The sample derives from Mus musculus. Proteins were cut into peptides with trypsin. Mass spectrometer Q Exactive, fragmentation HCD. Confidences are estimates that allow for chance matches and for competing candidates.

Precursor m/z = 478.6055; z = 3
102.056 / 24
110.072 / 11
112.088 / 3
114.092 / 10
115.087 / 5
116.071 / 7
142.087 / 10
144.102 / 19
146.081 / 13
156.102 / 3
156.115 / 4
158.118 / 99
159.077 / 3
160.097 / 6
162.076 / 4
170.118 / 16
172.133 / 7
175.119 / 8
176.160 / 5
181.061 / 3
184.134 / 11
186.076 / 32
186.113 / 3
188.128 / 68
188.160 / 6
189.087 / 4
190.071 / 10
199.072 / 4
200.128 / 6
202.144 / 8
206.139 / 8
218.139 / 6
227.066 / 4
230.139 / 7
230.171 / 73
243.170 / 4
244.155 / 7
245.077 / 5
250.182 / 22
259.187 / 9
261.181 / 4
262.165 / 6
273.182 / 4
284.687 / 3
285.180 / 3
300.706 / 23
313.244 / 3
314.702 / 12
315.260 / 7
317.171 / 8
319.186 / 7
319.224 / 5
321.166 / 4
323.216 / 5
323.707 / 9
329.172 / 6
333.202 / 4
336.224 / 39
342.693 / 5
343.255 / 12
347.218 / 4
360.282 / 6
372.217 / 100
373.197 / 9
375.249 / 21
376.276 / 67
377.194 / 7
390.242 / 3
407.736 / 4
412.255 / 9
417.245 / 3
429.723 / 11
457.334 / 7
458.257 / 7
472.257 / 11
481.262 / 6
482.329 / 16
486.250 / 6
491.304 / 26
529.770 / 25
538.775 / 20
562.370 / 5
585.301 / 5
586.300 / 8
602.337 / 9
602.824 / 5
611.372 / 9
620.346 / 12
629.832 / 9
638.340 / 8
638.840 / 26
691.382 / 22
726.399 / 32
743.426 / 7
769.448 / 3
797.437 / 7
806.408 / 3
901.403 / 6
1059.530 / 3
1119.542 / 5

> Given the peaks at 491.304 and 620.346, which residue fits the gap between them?
Between the peaks lies a gap of 129.042, matching glutamate (E), for which the residue mass is 129.043.

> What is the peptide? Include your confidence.
[TMT6plex]-IREDAEDK[TMT6plex] [0.99]

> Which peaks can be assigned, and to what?
  376.276 y1
  491.304 y2
  620.346 y3
  691.382 y4
  806.408 y5
  343.255 b1
  250.182 b2 2+
  314.702 b3 2+
  743.426 b4
  372.217 b4 2+
  407.736 b5 2+
  472.257 b6 2+
  529.770 b7 2+
  602.337 y3-H2O
  482.329 b2-NH3
  611.372 b3-NH3
  726.399 b4-NH3
  797.437 b5-NH3
  315.260 a1
  102.056 immonium E
  112.088 immonium R-NH3
  230.171 intact tag

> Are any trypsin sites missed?
n = 1; after R2.

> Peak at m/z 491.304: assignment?
m/z 491.304 is due to y2, that is, the last 2 residues (DK), charge 1+.

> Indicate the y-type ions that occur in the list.
y1, y2, y3, y4 and y5.

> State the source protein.
Inactive ADP-ribosyltransferase ARH2 (Adprhl1, Q8BGK2), residues 236 to 243.